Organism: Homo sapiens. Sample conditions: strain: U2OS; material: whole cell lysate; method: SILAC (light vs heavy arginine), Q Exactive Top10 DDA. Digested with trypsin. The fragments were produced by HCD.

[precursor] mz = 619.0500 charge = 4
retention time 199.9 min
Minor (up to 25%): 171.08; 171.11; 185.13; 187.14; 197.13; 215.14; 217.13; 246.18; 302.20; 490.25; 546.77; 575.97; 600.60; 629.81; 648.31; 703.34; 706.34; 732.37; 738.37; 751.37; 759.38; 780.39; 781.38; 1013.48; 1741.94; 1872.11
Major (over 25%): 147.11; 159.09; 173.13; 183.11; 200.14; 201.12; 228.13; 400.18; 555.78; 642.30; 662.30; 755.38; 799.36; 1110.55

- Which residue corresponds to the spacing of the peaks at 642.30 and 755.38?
  Here the gap is 113.08, a match for leucine or isoleucine (L/I) with its residue mass of 113.08.

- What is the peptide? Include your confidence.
  NLYHNLC[Carbamidomethyl]TSLFPTIHGN[Deamidated]DEVK
Assignment confidence: 0.99
Also possible: nothing close

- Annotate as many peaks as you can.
  147.11 -> y1, 173.13 -> internal SL-CO, 183.11 -> internal SL-H2O, 187.14 -> internal TI-CO, 197.13 -> internal TI-H2O, 200.14 -> a2, 201.12 -> internal SL, 215.14 -> internal TI, 228.13 -> b2, 246.18 -> y2, 400.18 -> y7^2, 490.25 -> y4, 546.77 -> y10-H2O^2, 555.78 -> y10^2, 642.30 -> b5, 662.30 -> y6, 738.37 -> b6-NH3, 755.38 -> b6, 781.38 -> b13^2, 799.36 -> y7, 1013.48 -> y9, 1110.55 -> y10

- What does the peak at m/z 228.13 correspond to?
  m/z 228.13 represents b2, namely the first 2 residues (NL), charge 1+.

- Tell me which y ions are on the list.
  y1, y2, y4, y6, y7, y9 and y10.